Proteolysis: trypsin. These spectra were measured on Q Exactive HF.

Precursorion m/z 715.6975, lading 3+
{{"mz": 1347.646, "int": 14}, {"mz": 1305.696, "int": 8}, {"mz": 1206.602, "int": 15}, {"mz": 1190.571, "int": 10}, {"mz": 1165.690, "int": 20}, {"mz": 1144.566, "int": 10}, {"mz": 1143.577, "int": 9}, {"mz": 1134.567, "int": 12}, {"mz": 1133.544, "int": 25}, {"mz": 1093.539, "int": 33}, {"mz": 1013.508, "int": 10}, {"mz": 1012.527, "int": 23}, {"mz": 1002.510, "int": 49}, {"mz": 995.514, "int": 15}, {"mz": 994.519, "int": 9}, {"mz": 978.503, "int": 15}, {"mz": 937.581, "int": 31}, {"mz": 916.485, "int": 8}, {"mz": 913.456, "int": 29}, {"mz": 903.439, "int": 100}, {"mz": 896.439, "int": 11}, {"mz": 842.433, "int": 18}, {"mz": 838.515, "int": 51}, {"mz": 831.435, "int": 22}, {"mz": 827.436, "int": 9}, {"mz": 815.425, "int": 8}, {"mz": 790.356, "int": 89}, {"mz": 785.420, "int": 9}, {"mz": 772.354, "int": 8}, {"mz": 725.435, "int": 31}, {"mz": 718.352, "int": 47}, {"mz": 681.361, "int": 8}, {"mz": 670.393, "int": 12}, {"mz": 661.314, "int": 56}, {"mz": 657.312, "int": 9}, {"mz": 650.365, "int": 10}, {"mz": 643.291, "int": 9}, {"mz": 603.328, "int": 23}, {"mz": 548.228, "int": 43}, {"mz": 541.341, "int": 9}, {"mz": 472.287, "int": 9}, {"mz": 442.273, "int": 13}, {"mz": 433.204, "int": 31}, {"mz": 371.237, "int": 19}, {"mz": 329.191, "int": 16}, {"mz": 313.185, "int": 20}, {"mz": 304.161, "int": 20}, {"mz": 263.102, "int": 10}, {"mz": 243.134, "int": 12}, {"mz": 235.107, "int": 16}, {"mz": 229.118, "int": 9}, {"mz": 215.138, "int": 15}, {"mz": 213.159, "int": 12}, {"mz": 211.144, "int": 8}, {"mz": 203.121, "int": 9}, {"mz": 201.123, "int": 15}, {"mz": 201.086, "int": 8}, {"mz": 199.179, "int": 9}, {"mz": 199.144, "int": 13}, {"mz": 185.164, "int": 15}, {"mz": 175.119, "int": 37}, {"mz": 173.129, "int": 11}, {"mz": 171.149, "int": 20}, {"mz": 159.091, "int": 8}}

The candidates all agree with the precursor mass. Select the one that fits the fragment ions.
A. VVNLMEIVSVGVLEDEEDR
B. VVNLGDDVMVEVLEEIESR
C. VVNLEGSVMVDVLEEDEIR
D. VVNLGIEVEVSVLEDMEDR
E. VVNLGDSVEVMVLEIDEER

The answer is E.

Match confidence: 99%
Annotation:
a2 171.149
y1 175.119
internal-VL-28 185.164
b2 199.144
internal-VE-28 201.123
internal-VL 213.159
internal-LE-28 215.138
internal-VE 229.118
internal-LE 243.134
y2 304.161
b3 313.185
y3 433.204
y4 548.228
y5 661.314
y6-18 772.354
y6 790.356
b9-17 896.439
y7 903.439
b9 913.456
b10-18 994.519
b10-17 995.514
y8 1002.510
b10 1012.527
y9 1133.544
b11 1143.577